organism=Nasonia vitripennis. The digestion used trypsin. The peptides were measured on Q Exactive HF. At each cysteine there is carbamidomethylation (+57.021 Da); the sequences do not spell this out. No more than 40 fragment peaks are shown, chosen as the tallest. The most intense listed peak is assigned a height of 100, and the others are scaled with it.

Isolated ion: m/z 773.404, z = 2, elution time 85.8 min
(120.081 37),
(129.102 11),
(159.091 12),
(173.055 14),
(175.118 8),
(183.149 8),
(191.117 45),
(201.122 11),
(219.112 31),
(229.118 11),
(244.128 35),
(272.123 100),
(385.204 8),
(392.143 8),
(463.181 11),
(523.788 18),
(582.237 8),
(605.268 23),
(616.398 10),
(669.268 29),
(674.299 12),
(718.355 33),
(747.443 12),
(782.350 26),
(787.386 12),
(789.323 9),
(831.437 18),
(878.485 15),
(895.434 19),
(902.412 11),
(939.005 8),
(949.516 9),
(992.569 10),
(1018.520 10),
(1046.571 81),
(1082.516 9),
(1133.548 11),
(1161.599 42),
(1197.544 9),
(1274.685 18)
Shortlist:
  DGVIDPAMMTAALIK, probability 99%
Formula: C67H116N16O21S2
Monoisotopic mass: 1544.7942 Da
Bond coverage: 8 of 14
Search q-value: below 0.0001
Neutral mass: 1544.793 Da
Ions assigned:
616.398,y6
747.443,y7
878.485,y8
949.516,y9
1046.571,y10
523.788,y10^2+
1161.599,y11
1274.685,y12
173.055,b2
272.123,b3
385.204,b4
129.102,y1-18
244.128,a3
201.122,ID-28 internal
229.118,ID internal
Likely co-fragmented peptide: AFEDWLLSEMM(ox)R, charge 2, m/z 772.35; its peaks: y1 175.118, b2 219.112, b4 463.181, y4 582.237, y5 669.268, y6 782.350, y7 895.434